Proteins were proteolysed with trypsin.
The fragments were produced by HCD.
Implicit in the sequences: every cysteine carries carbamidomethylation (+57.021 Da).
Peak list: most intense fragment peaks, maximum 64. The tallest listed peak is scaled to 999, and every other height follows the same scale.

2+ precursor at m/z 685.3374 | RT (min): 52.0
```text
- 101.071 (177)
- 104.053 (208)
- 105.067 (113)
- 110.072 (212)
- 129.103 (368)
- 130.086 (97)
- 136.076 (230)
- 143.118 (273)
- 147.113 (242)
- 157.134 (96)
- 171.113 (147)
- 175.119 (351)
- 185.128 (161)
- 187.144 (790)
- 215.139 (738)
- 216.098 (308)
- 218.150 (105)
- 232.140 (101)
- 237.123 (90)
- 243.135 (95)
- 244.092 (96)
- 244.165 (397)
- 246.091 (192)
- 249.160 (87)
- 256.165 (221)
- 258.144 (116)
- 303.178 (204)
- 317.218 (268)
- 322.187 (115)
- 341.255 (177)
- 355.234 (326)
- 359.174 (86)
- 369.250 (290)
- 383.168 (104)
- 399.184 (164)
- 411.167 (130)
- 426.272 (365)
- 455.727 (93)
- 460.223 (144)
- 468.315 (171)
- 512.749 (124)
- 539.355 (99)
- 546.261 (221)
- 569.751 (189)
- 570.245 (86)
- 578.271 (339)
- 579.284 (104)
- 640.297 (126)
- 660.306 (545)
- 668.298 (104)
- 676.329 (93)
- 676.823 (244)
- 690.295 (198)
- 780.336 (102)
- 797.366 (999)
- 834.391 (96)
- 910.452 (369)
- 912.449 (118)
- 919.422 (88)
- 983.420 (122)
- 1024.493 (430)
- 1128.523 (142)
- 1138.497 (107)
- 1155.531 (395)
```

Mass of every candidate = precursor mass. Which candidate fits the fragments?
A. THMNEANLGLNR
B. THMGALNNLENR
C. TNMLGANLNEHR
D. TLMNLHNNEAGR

D - TLMNLHNNEAGR. Compare the matched b and y ions: 1 for A, 1 for B, 5 for C and 15 for D.

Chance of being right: 0.99
Explained peaks: 104.053 [Imm-M], 110.072 [Imm-H], 175.119 [y1], 187.144 [a2], 215.139 [b2], 216.098 [int. NE-CO], 232.140 [y2], 244.092 [int. NE], 246.091 [int. MN], 303.178 [y3], 359.174 [int. LMN], 399.184 [y7++], 455.727 [y8++], 460.223 [b4], 512.749 [y9++], 546.261 [y5], 578.271 [y10++], 660.306 [y6], 676.329 [prec-H2O++], 676.823 [prec-NH3++], 780.336 [y7-NH3], 797.366 [y7], 910.452 [y8], 1024.493 [y9], 1138.497 [y10-NH3], 1155.531 [y10]